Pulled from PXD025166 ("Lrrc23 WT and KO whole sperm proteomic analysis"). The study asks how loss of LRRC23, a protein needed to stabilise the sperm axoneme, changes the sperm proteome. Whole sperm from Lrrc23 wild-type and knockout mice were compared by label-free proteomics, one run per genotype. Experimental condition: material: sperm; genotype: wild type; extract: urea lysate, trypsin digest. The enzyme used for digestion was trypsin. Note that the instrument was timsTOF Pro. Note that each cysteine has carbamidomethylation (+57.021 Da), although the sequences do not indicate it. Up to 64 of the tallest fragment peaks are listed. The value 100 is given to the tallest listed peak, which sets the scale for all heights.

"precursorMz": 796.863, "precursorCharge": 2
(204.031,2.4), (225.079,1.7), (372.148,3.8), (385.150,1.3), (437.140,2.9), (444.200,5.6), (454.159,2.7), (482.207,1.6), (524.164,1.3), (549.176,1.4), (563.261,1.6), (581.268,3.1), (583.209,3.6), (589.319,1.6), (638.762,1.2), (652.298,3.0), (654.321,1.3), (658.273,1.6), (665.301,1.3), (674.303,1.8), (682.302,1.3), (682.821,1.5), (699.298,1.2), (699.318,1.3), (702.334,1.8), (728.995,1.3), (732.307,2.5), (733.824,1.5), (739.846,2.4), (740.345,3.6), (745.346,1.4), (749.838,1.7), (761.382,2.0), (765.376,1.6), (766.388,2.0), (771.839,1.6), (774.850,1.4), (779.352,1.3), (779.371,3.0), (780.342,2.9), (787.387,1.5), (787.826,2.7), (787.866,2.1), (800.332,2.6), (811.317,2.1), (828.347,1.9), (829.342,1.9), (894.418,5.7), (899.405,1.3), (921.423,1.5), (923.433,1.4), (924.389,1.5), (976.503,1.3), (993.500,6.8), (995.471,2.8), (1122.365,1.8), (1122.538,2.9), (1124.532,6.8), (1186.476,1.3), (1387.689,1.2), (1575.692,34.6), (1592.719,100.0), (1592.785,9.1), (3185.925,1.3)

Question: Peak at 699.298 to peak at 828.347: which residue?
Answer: For a gap of 129.049, the match is glutamate (E), with residue mass 129.043.

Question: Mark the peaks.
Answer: 444.20 y3, 581.27 y4, 652.30 y5, 765.38 y6, 894.42 y7, 993.50 y8, 1122.54 y9, 682.82 y11²⁺, 739.85 y13²⁺, 699.30 b7, 828.35 b8, 674.30 y11-NH3²⁺, 702.33 y12-H2O²⁺, 454.16 b5-NH3, 583.21 b6-NH3, 811.32 b8-NH3, 923.43 b9-H2O, 924.39 b9-NH3, 787.87 p-H2O²⁺, 1592.72 p, 740.35 y13²⁺ 13C

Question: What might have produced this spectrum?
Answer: NGGNQEVEIAHCHK, probability 0.99

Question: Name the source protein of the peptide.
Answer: cAMP-dependent protein kinase type II-alpha regulatory subunit (Prkar2a, P12367), residues 316 to 329.

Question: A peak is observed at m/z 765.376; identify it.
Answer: What appears at m/z 765.376 is y6, namely the last 6 residues (IAHCHK), charge 1+.